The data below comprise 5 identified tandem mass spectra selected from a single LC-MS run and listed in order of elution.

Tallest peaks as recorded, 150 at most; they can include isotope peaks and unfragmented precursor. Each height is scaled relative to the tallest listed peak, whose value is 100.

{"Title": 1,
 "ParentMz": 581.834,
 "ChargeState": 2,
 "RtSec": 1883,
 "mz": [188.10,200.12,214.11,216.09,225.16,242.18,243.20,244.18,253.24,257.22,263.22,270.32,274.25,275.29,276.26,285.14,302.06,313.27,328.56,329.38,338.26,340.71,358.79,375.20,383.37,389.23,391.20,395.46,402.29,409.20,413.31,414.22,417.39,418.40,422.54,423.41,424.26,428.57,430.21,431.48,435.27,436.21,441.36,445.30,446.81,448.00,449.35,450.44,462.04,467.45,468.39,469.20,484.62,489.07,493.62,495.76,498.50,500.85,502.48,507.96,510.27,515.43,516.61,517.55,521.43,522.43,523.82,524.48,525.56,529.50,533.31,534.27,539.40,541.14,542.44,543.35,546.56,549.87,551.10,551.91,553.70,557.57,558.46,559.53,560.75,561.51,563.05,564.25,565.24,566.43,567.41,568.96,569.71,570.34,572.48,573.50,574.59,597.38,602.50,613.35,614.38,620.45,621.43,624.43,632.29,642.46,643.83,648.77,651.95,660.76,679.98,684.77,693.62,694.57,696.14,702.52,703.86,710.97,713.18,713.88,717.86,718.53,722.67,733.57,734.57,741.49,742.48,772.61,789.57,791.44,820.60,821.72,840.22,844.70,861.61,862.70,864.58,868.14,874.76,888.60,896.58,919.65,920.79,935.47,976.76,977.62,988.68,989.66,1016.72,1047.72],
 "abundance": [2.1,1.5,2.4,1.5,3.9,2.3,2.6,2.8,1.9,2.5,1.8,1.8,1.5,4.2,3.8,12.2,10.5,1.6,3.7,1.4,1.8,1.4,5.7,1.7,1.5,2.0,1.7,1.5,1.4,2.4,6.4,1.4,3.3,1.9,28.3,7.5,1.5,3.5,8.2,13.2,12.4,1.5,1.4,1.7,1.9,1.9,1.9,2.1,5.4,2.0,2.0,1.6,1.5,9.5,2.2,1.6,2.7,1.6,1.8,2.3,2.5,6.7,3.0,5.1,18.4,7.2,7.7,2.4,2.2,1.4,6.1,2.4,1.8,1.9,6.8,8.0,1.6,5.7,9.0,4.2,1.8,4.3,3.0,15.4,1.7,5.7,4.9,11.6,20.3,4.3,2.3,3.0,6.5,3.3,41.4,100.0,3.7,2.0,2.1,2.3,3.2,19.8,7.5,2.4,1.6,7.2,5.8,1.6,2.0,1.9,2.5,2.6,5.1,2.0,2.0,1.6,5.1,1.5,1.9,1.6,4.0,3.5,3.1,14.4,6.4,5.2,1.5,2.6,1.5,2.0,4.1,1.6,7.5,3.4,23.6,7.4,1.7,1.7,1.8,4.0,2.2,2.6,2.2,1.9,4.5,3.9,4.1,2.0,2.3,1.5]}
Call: WDQLVVFKK
Probability: 0.99
Mods: none
Formula: C57H87N13O13
Theoretical neutral mass: 1161.6546 Da
Protein match: Uncharacterized protein (Tb07.13M20.420, Q57YA9)
Organism: Trypanosoma brucei
Peaks accounted for:
572.48 prec-H2O++
422.54 y3 or y7-H2O++
861.61 y7
620.45 y5
521.43 y4
733.57 y6
431.48 y7++
285.14 b2-NH3
302.06 b2
489.07 y8++
430.21 b3
543.35 b4
621.43 y5 M+1
862.70 y7 M+1
522.43 y4 M+1
642.46 b5
413.31 b3-NH3
734.57 y6 M+1
741.49 b6
275.29 y2
888.60 b7
257.22 y2-H2O
624.43 b5-H2O
1016.72 b8
742.48 b6 M+1
414.22 b3-NH3 M+1

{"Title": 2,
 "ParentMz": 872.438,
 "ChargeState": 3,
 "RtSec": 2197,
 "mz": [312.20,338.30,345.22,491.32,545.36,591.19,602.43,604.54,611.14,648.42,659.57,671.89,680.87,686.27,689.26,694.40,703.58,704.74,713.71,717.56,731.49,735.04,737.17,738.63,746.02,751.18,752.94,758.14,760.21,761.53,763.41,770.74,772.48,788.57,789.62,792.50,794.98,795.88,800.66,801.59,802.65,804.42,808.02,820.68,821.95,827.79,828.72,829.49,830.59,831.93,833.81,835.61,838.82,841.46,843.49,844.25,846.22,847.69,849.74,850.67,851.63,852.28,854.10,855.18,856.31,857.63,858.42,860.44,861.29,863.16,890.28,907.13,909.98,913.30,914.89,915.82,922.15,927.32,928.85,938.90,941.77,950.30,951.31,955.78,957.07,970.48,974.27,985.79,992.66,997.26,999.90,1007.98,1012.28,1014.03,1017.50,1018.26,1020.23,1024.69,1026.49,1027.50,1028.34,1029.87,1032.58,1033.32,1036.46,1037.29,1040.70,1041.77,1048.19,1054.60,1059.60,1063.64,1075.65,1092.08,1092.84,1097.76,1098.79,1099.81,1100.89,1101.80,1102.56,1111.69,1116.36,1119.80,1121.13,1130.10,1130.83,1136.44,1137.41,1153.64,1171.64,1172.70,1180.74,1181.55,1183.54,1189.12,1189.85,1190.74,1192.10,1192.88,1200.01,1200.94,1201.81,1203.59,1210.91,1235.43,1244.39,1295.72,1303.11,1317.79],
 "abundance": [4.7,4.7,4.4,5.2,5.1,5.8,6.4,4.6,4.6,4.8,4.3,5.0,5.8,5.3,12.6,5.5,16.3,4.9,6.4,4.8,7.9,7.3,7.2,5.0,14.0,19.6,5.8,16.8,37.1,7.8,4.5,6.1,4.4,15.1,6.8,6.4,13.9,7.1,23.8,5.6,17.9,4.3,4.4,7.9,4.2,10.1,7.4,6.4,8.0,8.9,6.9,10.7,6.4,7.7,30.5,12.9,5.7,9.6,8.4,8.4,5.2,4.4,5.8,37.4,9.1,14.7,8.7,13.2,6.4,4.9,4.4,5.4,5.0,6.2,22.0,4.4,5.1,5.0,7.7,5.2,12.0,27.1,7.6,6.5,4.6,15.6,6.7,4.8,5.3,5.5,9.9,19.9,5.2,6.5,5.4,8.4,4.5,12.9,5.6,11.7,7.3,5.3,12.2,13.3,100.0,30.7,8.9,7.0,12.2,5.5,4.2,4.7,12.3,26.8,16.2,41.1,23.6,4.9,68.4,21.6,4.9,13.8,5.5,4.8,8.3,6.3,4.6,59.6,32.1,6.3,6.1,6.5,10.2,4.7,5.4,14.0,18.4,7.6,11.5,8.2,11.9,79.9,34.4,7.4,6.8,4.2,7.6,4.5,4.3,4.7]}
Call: SQEAEGDAAASHNHIGPLLILGSEAK
Probability: 0.99
Mods: none
Formula: C111H179N33O40
Theoretical neutral mass: 2614.2987 Da
Protein match: tRNA/rRNA methyltransferase SpoU type domain-containing protein (Tb08.30K1.330, Q57TV7)
Organism: Trypanosoma brucei
Peaks accounted for:
1036.46 y21++
1200.94 y24++
1100.89 y22++
1136.44 y23++ or b12-H2O
1097.76 y11
760.21 b15++
843.49 y16++
950.30 y19++ or b19++
1098.79 y11 M+1
914.89 y18++
1007.98 y20++
703.58 b14++
788.57 b16++
689.26 a7
1040.70 y10
830.59 y8
1041.77 y10 M+1
1017.50 b11
491.32 y5
545.36 b5
345.22 b3

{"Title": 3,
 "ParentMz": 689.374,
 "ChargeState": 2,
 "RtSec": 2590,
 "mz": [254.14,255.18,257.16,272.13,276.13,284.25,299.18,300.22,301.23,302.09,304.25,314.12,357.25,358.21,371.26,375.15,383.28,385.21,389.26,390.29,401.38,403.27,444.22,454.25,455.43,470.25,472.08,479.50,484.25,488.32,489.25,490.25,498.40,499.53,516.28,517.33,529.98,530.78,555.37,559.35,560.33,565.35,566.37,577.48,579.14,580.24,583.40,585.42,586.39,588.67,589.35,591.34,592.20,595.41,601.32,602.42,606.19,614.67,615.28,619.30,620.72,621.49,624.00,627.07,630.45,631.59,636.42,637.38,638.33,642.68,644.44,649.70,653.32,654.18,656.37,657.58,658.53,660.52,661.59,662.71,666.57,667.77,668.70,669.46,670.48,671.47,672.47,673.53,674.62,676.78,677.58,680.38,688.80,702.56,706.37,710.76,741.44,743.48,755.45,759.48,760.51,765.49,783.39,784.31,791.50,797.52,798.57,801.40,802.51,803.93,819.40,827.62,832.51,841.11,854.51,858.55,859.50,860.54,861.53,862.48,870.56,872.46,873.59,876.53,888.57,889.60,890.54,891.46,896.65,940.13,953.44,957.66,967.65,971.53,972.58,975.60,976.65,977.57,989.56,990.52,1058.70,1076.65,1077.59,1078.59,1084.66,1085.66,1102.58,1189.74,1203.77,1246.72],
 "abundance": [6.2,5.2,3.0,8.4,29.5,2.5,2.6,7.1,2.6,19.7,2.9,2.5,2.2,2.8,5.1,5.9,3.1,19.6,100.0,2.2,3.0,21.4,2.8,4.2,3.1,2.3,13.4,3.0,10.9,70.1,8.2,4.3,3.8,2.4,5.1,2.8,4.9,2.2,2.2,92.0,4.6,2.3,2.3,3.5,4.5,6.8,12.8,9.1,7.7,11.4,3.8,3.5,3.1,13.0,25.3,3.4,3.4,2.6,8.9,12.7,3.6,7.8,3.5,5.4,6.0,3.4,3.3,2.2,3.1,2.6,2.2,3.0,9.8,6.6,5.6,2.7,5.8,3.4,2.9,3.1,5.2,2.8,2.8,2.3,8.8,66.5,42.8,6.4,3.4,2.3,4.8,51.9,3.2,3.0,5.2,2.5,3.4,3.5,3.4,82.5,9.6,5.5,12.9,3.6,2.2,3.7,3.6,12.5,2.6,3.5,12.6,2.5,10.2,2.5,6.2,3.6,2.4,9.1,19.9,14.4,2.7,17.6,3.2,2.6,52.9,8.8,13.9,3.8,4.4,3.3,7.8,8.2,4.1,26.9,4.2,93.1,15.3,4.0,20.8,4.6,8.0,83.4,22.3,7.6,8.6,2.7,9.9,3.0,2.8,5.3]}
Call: MGLTSESIAVITR
Probability: 0.99
Mods: none
Formula: C58H104N16O20S
Theoretical neutral mass: 1376.7334 Da
Protein match: Uncharacterized protein (Tb08.5H5.480, Q57UJ2)
Organism: Trypanosoma brucei
Peaks accounted for:
389.26 y3
975.60 y9
559.35 y5
1076.65 y10
759.48 y7
488.32 y4
888.57 y8
680.38 prec-H2O++
672.47 y6
276.13 y2
971.53 b10-H2O
601.32 b6-H2O
1077.59 y10 M+1
403.27 b4
989.56 b10
302.09 b3
385.21 b4-H2O
872.46 b9-H2O
976.65 y9 M+1
890.54 b9
595.41 y11++
619.30 b6
819.40 b8
801.40 b8-H2O
1102.58 b11
760.51 y7 M+1
889.60 y8 M+1
1084.66 b11-H2O
489.25 y4 M+1
673.53 y6 M+1
1246.72 y12
706.37 b7
990.52 b10 M+1
560.33 y5 M+1
972.58 b10-H2O M+1
891.46 b9 M+1
602.42 b6-H2O M+1
873.59 b9-H2O M+1
1189.74 y11
870.56 y8-H2O
1085.66 b11-H2O M+1
802.51 b8-H2O M+1
284.25 b3-H2O
390.29 y3 M+1

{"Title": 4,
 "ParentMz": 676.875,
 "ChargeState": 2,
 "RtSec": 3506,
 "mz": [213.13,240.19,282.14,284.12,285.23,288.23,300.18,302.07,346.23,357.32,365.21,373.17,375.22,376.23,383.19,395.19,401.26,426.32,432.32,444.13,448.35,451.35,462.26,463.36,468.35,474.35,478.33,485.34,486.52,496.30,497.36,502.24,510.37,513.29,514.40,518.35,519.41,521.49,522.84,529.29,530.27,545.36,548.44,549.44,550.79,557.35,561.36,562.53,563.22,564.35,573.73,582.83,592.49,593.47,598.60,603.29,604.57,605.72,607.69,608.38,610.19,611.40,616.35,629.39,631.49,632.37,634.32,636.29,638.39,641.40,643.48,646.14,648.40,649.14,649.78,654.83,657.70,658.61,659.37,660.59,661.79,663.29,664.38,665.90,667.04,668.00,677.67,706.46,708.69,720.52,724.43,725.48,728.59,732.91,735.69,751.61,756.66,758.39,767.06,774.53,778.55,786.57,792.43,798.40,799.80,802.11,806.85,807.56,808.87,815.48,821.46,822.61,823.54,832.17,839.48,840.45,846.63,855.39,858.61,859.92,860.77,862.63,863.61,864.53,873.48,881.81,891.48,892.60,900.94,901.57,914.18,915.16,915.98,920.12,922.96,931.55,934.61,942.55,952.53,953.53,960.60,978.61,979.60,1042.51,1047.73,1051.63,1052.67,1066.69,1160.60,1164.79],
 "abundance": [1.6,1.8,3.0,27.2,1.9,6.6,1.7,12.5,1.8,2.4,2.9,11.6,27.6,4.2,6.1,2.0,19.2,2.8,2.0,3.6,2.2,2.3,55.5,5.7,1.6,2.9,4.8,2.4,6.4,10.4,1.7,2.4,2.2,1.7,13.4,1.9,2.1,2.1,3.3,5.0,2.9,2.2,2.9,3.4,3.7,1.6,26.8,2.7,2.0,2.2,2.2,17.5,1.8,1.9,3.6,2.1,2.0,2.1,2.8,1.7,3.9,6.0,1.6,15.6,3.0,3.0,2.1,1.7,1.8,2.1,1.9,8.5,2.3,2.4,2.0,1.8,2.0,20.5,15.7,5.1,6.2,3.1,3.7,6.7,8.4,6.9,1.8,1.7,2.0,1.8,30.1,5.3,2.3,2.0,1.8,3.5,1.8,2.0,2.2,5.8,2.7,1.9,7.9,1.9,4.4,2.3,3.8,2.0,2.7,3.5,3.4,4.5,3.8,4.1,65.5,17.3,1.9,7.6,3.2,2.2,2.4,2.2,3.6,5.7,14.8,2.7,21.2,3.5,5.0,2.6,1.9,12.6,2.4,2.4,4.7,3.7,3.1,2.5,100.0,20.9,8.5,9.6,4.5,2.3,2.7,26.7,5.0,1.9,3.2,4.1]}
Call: TSLVLDYVSSLR
Probability: 0.99
Mods: none
Formula: C60H101N15O20
Theoretical neutral mass: 1351.7347 Da
Protein match: SAM-dependent MTase RsmB/NOP-type domain-containing protein (Tb05.3C6.540, Q582C3)
Organism: Trypanosoma brucei
Peaks accounted for:
952.53 y8
839.48 y7
462.26 y4
724.43 y6
375.22 y3
284.12 b3-H2O
561.36 y5
1051.63 y9
891.48 b8
953.53 y8 M+1
401.26 b4
582.83 y10++
840.45 y7 M+1
629.39 b6
873.48 b8-H2O
514.40 b5
302.07 b3
373.17 a4
496.30 b5-H2O
978.61 b9
960.60 b9-H2O
792.43 b7
288.23 y2
383.19 b4-H2O
611.40 b6-H2O
463.36 y4 M+1
725.48 y6 M+1
1052.67 y9 M+1
979.60 b9 M+1
376.23 y3 M+1
892.60 b8 M+1
821.46 y7-H2O
1160.60 b11-H2O
562.53 y5 M+1
497.36 b5-H2O M+1

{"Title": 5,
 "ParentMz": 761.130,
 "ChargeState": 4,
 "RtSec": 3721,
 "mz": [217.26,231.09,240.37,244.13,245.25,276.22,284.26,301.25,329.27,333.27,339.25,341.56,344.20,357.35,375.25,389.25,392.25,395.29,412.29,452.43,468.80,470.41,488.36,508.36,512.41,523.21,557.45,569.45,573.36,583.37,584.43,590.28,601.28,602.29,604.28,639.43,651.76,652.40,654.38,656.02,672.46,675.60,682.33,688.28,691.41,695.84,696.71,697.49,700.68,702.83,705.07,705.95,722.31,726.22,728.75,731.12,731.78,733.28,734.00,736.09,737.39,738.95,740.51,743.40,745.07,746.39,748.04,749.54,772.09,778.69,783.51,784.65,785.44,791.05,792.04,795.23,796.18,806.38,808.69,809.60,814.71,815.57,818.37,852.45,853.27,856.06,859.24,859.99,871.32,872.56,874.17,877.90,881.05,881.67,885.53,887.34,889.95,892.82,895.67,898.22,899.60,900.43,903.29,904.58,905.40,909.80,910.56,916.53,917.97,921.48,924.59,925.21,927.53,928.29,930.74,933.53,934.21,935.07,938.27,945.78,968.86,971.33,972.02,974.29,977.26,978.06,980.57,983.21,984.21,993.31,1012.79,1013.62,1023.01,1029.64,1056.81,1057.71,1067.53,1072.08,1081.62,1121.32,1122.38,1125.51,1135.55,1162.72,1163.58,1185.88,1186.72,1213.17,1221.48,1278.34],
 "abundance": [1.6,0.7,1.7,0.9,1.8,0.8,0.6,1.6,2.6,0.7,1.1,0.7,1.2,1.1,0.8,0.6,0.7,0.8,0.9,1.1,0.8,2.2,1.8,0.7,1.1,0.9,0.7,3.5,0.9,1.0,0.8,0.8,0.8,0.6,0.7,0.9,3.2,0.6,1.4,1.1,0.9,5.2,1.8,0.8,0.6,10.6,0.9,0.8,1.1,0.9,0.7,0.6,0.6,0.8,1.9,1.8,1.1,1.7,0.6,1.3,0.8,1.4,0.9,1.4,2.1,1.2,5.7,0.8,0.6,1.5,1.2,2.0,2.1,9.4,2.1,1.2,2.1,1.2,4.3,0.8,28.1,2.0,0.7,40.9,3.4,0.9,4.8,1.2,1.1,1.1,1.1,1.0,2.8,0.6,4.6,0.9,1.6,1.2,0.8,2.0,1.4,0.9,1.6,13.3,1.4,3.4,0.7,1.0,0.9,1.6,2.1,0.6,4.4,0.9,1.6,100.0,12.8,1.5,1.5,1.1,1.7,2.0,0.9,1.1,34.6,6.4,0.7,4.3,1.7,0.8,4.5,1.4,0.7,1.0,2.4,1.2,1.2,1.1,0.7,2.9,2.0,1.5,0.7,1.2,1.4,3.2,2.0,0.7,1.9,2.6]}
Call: LMSGVLAEEFFTTPDRSDYVTLGHVTR
Probability: 0.99
Mods: none
Formula: C135H209N35O43S
Theoretical neutral mass: 3040.4964 Da
Protein match: Uncharacterized protein (Tb10.70.3940, Q38BP8)
Organism: Trypanosoma brucei
Peaks accounted for:
933.53 y25+++
852.45 y22+++
977.26 y26+++
814.71 y21+++
904.58 y24+++
791.05 y20+++
859.24 y15++
983.21 y17++
569.45 y5
909.80 y16++
1185.88 y20++
1056.81 y18++

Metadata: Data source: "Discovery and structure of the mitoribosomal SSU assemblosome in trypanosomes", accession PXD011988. In terms of species, the sample is from Trypanosoma brucei brucei TREU927. Experimental condition: strain: TREU927; material: affinity-purified mitoribosomal small subunit assembly intermediate. The protease used was trypsin. Data acquired on LTQ Orbitrap Elite. The fragment scans are low resolution (about ±0.5 m/z).